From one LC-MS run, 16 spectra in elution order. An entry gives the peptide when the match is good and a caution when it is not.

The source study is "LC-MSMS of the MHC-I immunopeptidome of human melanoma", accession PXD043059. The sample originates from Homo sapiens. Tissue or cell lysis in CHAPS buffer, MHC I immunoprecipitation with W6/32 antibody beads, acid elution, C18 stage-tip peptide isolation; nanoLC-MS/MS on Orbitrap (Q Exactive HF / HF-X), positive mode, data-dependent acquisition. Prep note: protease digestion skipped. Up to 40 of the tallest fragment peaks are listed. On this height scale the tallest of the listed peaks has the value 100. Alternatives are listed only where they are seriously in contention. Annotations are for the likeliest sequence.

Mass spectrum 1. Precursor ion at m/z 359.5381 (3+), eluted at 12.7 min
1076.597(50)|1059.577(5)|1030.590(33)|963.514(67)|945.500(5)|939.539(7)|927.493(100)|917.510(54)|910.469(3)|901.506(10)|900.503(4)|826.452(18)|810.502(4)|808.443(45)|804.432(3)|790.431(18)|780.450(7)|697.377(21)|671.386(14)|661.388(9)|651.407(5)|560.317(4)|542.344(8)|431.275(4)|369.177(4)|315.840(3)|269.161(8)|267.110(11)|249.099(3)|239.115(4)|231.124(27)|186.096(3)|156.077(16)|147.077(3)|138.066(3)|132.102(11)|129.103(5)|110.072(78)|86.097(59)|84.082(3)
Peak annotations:
- y1, 132.102
- y2, 269.161
- y7, 810.502
- y8, 939.539
- b2, 267.110
- b7, 808.443
- b8, 945.500
- b2-H2O, 249.099
- b7-H2O, 790.431
- b8-H2O, 927.493
- a2, 239.115
- a7, 780.450
- a8, 917.510
- parent, 1076.597
- imm(K-NH3), 84.082
- imm(L/I), 86.097
- imm(H), 110.072
Peptide call: HEIRSGKHI (0.99)
Mods: none | Error: +3.5 ppm | Explained intensity: 63% | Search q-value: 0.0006 | Protein: Heterogeneous nuclear ribonucleoprotein Q (SYNCRIP, O60506)

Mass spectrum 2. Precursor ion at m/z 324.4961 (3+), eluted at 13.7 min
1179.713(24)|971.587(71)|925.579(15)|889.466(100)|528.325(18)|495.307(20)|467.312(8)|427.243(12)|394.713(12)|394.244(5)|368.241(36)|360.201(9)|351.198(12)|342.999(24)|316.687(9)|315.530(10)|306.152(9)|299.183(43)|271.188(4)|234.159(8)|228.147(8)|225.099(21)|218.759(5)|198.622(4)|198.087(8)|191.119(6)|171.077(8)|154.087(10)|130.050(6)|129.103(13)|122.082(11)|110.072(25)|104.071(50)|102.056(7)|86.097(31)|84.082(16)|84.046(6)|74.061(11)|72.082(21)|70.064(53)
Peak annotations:
- b2, 228.147
- b3, 299.183
- b4^2, 198.622
- b5, 495.307
- b6^2, 316.687
- b7^2, 360.201
- y1-CH4SO, 102.056
- b7-H2O^2, 351.198
- b8-H2O^2, 394.713
- a3, 271.188
- a5, 467.312
- imm(P), 70.064
- imm(V), 72.082
- imm(H), 110.072
Peptide call: ARAPVHSSM(ox) (0.99)
Mods: oxidation on M9 | Error: +1.0 ppm | Explained intensity: 31% | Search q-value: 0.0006 | Protein: E3 ubiquitin-protein ligase HERC2 (HERC2, O95714)

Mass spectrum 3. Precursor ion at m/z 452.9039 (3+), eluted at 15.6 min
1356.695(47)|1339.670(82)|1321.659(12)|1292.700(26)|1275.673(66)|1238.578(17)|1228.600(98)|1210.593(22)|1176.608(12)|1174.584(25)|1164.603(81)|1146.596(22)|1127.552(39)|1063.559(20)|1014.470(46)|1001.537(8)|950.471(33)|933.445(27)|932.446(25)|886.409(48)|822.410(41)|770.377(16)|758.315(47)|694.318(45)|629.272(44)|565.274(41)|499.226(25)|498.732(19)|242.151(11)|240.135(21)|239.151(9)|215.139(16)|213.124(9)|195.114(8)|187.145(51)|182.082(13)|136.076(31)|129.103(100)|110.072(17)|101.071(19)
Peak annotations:
- y1, 182.082
- y5, 629.272
- y6, 758.315
- y7, 886.409
- y8, 1014.470
- y9, 1127.552
- y10, 1228.600
- y5-CH4SO, 565.274
- y6-CH4SO, 694.318
- y7-CH4SO, 822.410
- y8-CH4SO, 950.471
- y8-H2O^2, 498.732
- y8-NH3^2, 499.226
- y9-CH4SO, 1063.559
- y10-CH4SO, 1164.603
- y10-H2O, 1210.593
- b2-NH3, 213.124
- parent, 1356.695
- imm(Q), 101.071
- imm(Y), 136.076
Peptide call: KTIQKEGRM(ox)SY (0.99)
Mods: oxidation on M9 | Error: +2.3 ppm | Explained intensity: 57% | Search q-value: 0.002 | Protein: Serine/threonine-protein phosphatase 2A regulatory subunit B'' subunit alpha (PPP2R3A, Q06190)

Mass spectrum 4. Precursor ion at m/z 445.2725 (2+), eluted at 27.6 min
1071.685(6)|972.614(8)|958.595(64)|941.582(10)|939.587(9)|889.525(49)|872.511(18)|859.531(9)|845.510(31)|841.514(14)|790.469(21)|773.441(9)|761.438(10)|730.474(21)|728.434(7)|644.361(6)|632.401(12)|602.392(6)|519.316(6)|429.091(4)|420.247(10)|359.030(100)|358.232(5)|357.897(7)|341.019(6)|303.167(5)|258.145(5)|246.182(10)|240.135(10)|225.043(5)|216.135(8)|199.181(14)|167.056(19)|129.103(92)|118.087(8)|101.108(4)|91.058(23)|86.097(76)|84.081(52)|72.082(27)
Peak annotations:
- y1, 118.087
- y2, 246.182
- y4, 420.247
- y5, 519.316
- y6, 632.401
- y7, 761.438
- b2, 258.145
- b6, 644.361
- b2-H2O, 240.135
- a1, 101.108
- SSK internal, 303.167
- imm(V), 72.082
- imm(K-NH3), 84.081
- imm(L/I), 86.097
Peptide call: KELVSSKV (0.99)
Mods: none | Error: +2.7 ppm | Explained intensity: 30% | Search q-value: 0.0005 | Protein: Perilipin-3 (PLIN3, O60664)

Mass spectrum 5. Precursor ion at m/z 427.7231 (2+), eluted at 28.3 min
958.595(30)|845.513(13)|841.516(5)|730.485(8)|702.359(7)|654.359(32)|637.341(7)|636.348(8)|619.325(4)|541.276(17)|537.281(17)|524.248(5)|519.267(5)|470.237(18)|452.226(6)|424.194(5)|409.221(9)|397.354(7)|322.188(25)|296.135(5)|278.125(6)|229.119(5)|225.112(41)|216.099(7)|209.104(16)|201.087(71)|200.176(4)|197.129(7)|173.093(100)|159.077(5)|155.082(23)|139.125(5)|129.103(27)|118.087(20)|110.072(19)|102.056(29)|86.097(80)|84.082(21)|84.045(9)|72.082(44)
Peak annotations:
- y1, 118.087
- y4, 470.237
- y5, 541.276
- y6, 654.359
- b2, 201.087
- y2-NH3, 229.119
- y4-H2O, 452.226
- y5-NH3, 524.248
- y6-H2O, 636.348
- a2, 173.093
- AH internal, 209.104
- SQ internal, 216.099
- AHS-H2O internal, 278.125
- AHS internal, 296.135
- IAH internal, 322.188
- IAHS internal, 409.221
- AHSQ internal, 424.194
- imm(V), 72.082
- imm(E-H2O), 84.045
- imm(L/I), 86.097
- imm(E), 102.056
- imm(H), 110.072
Peptide call: AEIAHSQV (0.99)
Mods: none | Error: +2.6 ppm | Explained intensity: 70% | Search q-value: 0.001 | Protein: Intraflagellar transport protein 74 homolog (IFT74, Q96LB3)

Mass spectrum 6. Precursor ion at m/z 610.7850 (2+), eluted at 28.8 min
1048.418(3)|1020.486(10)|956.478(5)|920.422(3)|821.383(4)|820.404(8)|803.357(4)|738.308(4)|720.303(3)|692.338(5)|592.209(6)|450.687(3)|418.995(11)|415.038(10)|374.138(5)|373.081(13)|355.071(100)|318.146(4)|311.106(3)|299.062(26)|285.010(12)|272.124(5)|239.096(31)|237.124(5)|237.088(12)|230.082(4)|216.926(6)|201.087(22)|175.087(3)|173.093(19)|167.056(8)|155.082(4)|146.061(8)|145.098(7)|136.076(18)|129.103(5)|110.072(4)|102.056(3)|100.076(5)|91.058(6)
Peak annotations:
- y5, 692.338
- y6, 820.404
- y8, 1020.486
- b2, 201.087
- b3, 272.124
- y6-NH3, 803.357
- y8-CH4SO, 956.478
- a2, 173.093
- imm(E), 102.056
Peptide call: AEAEQEM(ox)QRI (0.90)
Mods: oxidation on M7 | Error: +4.2 ppm | Explained intensity: 19% | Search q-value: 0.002 | Protein: Merlin (NF2, P35240)

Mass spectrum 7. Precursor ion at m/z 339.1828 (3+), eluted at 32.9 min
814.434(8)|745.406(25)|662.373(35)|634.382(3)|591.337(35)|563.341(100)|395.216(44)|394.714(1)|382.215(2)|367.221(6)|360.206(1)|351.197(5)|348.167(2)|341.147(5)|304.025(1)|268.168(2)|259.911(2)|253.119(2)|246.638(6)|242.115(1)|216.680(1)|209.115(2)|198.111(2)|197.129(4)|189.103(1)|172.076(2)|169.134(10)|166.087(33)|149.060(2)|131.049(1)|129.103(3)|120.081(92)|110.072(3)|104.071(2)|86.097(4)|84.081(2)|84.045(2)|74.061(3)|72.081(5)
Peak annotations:
- y1, 166.087
- y2, 253.119
- b3, 395.216
- b3^2, 198.111
- b4^2, 246.638
- b5, 591.337
- b6, 662.373
- b7^2, 382.215
- b7-H2O, 745.406
- a3, 367.221
- a5, 563.341
- a6, 634.382
- PV-CO internal, 169.134
- PV internal, 197.129
- PVA internal, 268.168
- imm(V), 72.081
- imm(T), 74.061
- imm(H), 110.072
- imm(F), 120.081
Peptide call: RTHPVATSF (0.99)
Mods: none | Error: +1.9 ppm | Explained intensity: 89% | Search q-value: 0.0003 | Protein: Exosome complex component RRP43 (EXOSC8, Q96B26)

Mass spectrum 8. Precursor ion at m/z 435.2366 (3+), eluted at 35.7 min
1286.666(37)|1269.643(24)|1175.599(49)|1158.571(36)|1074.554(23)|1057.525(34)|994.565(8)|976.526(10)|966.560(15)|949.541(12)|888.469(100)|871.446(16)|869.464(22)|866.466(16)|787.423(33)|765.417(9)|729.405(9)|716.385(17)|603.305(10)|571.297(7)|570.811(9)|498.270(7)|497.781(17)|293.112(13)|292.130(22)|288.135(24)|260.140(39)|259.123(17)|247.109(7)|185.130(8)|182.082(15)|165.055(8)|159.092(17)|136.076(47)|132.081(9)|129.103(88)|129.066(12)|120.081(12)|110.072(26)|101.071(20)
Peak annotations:
- y1, 182.082
- y4, 603.305
- y5, 716.385
- y6, 787.423
- y7, 888.469
- y8, 1074.554
- y9, 1175.599
- b8, 994.565
- b8^2, 497.781
- y2-H2O, 292.130
- y2-NH3, 293.112
- y7-NH3, 871.446
- y8-NH3, 1057.525
- y9-NH3, 1158.571
- b5-NH3, 571.297
- a8, 966.560
- AL internal, 185.130
- TW-CO internal, 260.140
- TW internal, 288.135
- imm(Q), 101.071
- imm(H), 110.072
- imm(Y), 136.076
- imm(W), 159.092
Peptide call: KTWTALRHQY (0.99)
Mods: none | Error: +3.6 ppm | Explained intensity: 66% | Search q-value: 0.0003 | Protein: Breast cancer anti-estrogen resistance protein 3 (BCAR3, O75815)

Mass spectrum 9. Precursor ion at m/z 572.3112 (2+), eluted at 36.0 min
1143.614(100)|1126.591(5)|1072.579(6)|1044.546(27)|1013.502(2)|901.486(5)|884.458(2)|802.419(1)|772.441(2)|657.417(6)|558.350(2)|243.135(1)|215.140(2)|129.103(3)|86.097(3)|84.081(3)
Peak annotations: -
Peptide call: unidentified

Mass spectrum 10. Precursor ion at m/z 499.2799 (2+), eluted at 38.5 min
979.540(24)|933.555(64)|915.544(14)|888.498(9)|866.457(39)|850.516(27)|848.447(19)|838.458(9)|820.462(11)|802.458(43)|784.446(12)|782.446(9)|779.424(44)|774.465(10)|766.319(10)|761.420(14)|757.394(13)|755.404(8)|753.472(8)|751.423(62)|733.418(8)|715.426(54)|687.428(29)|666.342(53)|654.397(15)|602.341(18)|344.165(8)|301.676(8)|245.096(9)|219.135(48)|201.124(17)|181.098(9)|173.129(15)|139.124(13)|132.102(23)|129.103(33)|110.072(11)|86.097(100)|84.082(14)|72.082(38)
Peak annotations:
- y1, 132.102
- y2, 219.135
- y6, 654.397
- y8, 850.516
- b2, 245.096
- b3, 344.165
- b6, 666.342
- b7, 779.424
- b8, 866.457
- y2-H2O, 201.124
- b2-CH4SO, 181.098
- b6-CH4SO, 602.341
- b7-CH4SO, 715.426
- b7-H2O, 761.420
- b8-CH4SO, 802.458
- b8-H2O, 848.447
- a8, 838.458
- imm(V), 72.082
- imm(K-NH3), 84.082
- imm(L/I), 86.097
- imm(H), 110.072
Peptide call: M(ox)PVKGHISI (0.99)
Mods: oxidation on M1 | Error: +2.6 ppm | Explained intensity: 63% | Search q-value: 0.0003 | Protein: Histone acetyltransferase KAT6A (KAT6A, Q92794)

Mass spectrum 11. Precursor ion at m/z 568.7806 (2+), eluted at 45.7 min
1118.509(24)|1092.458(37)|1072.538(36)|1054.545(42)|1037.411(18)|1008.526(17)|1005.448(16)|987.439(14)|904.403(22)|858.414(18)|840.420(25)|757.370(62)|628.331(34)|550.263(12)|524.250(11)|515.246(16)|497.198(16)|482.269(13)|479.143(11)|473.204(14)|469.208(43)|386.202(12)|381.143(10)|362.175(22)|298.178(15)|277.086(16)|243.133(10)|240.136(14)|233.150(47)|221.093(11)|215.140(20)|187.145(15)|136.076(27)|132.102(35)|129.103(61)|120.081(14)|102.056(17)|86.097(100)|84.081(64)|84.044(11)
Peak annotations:
- y1, 132.102
- y2, 233.150
- b3, 386.202
- b4, 515.246
- b5, 628.331
- b6, 757.370
- b7, 904.403
- b8, 1005.448
- y2-H2O, 215.140
- y3-H2O, 362.175
- b2-H2O, 240.136
- b8-H2O, 987.439
- EL internal, 243.133
- EM(ox) internal, 277.086
- imm(E-H2O), 84.044
- imm(K-NH3), 84.081
- imm(L/I), 86.097
- imm(E), 102.056
Peptide call: KEQELEM(ox)TI (0.99)
Mods: oxidation on M7 | Error: +3.1 ppm | Explained intensity: 52% | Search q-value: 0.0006 | Protein: Golgin subfamily A member 4 (GOLGA4, Q13439)

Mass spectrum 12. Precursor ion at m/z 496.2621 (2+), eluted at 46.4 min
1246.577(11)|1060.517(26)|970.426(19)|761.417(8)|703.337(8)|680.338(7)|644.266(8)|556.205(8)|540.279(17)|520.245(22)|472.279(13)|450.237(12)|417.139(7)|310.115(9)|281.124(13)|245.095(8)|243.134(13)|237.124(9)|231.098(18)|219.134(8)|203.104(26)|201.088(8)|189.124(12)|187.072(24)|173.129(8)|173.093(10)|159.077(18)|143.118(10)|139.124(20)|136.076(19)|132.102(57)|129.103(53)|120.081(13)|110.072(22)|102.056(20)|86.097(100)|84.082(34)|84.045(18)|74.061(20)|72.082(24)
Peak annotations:
- y1, 132.102
- y2, 219.134
- y5, 520.245
- b2, 231.098
- b4, 472.279
- a1, 74.061
- a2, 203.104
- imm(E-H2O), 84.045
- imm(K-NH3), 84.082
- imm(L/I), 86.097
- imm(E), 102.056
Peptide call: TEKLPM(ox)GSI (0.99)
Mods: oxidation on M6 | Error: +4.1 ppm | Explained intensity: 44% | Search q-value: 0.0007 | Protein: Ubiquitin domain-containing protein UBFD1 (UBFD1, O14562)

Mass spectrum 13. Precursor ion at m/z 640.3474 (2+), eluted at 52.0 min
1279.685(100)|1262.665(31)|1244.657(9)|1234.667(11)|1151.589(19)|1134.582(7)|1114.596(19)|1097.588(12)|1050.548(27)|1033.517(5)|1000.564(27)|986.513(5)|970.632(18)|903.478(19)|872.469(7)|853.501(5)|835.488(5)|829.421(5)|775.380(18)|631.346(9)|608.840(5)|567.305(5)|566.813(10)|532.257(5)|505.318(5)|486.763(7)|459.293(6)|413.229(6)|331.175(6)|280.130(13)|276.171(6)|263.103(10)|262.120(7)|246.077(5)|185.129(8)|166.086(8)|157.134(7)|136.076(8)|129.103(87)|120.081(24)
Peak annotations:
- y1, 166.086
- y2, 280.130
- y6, 775.380
- y7, 903.478
- y8, 1050.548
- y9, 1151.589
- b4, 505.318
- b7, 853.501
- b8, 1000.564
- b9, 1114.596
- y2-H2O, 262.120
- y2-NH3, 263.103
- y8-NH3, 1033.517
- y9-NH3, 1134.582
- b7-H2O, 835.488
- b9-NH3, 1097.588
- parent-H2O^2, 631.346
- parent, 1279.685
- FK internal, 276.171
- imm(F), 120.081
- imm(Y), 136.076
Peptide call: KTFKGKYFNF (0.99)
Mods: none | Error: +3.2 ppm | Explained intensity: 59% | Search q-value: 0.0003 | Protein: Golgi pH regulator A (GPR89A, B7ZAQ6)

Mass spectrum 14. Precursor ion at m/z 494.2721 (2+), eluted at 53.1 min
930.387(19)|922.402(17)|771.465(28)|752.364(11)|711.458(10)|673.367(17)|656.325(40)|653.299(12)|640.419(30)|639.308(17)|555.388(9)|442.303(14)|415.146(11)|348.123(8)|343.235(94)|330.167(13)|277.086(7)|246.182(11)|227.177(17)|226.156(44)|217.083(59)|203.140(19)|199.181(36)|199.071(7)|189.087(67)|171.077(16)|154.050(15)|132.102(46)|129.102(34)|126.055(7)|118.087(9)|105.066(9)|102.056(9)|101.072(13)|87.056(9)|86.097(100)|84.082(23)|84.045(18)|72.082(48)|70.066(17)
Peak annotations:
- y1, 118.087
- y2, 246.182
- y3, 343.235
- y4, 442.303
- y5, 555.388
- y7, 771.465
- b2, 217.083
- b2-H2O, 199.071
- b4-H2O, 415.146
- a2, 189.087
- PK internal, 226.156
- SEI internal, 330.167
- imm(P), 70.066
- imm(V), 72.082
- imm(E-H2O), 84.045
- imm(K-NH3), 84.082
- imm(L/I), 86.097
- imm(E), 102.056
Peptide call: SESEIVPKV (0.99)
Mods: none | Error: +1.2 ppm | Explained intensity: 59% | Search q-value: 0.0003 | Protein: HBS1-like protein (HBS1L, Q9Y450)

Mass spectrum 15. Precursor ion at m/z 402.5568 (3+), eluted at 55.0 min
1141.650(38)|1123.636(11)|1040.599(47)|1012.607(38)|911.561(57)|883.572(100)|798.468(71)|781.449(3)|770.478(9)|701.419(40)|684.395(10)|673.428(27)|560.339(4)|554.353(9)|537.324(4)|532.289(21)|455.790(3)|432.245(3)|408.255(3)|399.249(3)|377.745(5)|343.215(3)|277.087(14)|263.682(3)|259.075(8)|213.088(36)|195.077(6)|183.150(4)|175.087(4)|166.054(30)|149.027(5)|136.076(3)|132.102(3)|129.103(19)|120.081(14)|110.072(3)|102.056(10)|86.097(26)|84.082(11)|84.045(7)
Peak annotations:
- y1, 166.054
- b4, 554.353
- b5, 701.419
- b6, 798.468
- b7, 911.561
- b8, 1040.599
- y2-H2O, 277.087
- b4-NH3, 537.324
- b5-NH3, 684.395
- b6-NH3, 781.449
- a5, 673.428
- a6, 770.478
- a8, 1012.607
- imm(E-H2O), 84.045
- imm(L/I), 86.097
- imm(E), 102.056
- imm(F), 120.081
Peptide call: RRIQFPIEM(ox) (0.90)
Mods: oxidation on M9 | Error: +8.2 ppm | Explained intensity: 58% | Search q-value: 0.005

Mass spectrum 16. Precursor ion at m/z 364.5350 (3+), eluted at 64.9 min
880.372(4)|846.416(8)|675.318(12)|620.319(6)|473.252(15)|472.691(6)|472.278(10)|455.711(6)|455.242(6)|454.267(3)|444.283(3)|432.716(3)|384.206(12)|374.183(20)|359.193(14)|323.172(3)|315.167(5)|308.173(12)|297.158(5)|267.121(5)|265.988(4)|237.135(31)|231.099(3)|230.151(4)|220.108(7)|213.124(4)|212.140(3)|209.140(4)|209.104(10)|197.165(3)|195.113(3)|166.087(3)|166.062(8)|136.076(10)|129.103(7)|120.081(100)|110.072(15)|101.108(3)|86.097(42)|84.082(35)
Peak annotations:
- y1, 166.087
- y3, 374.183
- y4, 473.252
- y5, 620.319
- b2, 230.151
- b3, 359.193
- b4, 472.278
- y4-H2O, 455.242
- b2-H2O, 212.140
- b2-NH3, 213.124
- b4-H2O, 454.267
- a1, 101.108
- a4, 444.283
- HA internal, 209.104
- VH-CO internal, 209.140
- TE internal, 231.099
- VH internal, 237.135
- VHA internal, 308.173
- FVH internal, 384.206
- imm(K-NH3), 84.082
- imm(L/I), 86.097
- imm(H), 110.072
- imm(F), 120.081
Peptide call: KTELFVHAF (0.99)
Mods: none | Error: +1.9 ppm | Explained intensity: 79% | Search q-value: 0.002 | Protein: Inositol polyphosphate 4-phosphatase type II (INPP4B, O15327)